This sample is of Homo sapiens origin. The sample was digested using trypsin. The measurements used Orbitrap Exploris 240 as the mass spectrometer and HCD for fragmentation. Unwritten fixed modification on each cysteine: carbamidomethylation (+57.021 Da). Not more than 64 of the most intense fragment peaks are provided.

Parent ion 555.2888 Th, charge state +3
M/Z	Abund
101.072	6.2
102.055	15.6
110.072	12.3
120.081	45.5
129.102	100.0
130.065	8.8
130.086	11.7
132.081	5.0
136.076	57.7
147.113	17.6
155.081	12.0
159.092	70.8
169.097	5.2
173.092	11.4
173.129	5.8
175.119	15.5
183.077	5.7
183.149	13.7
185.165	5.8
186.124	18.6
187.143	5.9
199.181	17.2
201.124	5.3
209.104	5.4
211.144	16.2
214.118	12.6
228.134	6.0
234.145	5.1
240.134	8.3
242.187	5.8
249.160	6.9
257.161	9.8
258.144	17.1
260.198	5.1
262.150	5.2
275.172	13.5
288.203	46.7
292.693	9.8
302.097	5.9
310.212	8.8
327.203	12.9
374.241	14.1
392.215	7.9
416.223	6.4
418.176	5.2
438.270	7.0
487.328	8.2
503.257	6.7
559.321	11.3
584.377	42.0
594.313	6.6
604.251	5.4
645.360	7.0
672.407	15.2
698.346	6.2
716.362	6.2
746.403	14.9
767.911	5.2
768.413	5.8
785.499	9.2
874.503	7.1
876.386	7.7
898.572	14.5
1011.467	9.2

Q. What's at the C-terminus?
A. Lysine (K)

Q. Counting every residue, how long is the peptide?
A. A total of 13 residues.

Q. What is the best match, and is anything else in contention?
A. EAYLKECWPLVQK, probability 99%

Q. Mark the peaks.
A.
101.07 Q immonium
102.06 a1
129.10 y1-H2O
130.09 y1-NH3
136.08 Y immonium
147.11 y1
159.09 W immonium
173.09 a2
183.08 b2-H2O
257.16 y2-H2O
258.14 y2-NH3
275.17 y2
292.69 y5++
310.21 internal-PLV
374.24 y3
418.18 internal-KEC
438.27 internal-PLVQ
487.33 y4
584.38 y5
594.31 y9++
604.25 internal-KECW
716.36 b6-H2O
767.91 y12++
768.41 y12++ isotope
876.39 b7-H2O

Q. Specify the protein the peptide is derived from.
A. KRR1 small subunit processome component homolog (KRR1, Q13601), residues 69 to 81.